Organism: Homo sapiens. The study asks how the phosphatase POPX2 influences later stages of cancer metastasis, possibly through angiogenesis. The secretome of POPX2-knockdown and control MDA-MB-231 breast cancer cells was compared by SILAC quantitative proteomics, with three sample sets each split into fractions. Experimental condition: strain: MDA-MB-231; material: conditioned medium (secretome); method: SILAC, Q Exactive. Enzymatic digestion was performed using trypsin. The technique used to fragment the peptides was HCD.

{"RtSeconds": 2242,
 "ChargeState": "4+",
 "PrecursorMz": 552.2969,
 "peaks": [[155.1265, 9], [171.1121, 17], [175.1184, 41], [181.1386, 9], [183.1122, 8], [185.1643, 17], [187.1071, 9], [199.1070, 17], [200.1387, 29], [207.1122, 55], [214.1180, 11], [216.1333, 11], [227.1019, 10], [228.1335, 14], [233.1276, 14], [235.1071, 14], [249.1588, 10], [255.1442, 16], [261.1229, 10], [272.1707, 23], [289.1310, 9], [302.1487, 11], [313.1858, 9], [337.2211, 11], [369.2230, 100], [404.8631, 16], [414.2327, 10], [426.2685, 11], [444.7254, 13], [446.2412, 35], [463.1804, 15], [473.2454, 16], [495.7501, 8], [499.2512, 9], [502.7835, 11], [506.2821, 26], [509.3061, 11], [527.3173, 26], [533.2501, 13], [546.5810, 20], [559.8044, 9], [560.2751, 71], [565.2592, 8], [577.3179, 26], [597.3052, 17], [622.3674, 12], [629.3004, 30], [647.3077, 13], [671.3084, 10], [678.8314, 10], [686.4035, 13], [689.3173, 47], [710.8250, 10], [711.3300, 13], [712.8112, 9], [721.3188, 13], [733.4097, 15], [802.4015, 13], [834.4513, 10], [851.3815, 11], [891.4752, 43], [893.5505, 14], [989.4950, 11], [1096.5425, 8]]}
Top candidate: TPSKIPYSDVNIGTGVAHPPR
Estimated probability: 99%
PTMs: none
Precursor mass error: +1.9 ppm
Backbone bonds with an ion: 14 of 20
Taxon: Homo sapiens
Peak annotations: 171.11 [a2], 175.12 [y1], 199.11 [b2], 228.13 [internal GVA], 255.14 [y2-17], 272.17 [y2], 313.19 [internal PSK], 369.22 [y3], 414.23 [b4], 426.27 [internal PSKI], 446.24 [y9^2], 463.18 [internal PYSD], 502.78 [y10^2], 506.28 [y4], 509.31 [b5-18], 527.32 [b5], 559.80 [y11^2], 577.32 [y5], 733.41 [y7], 834.45 [y8], 891.48 [y9], 989.50 [b9]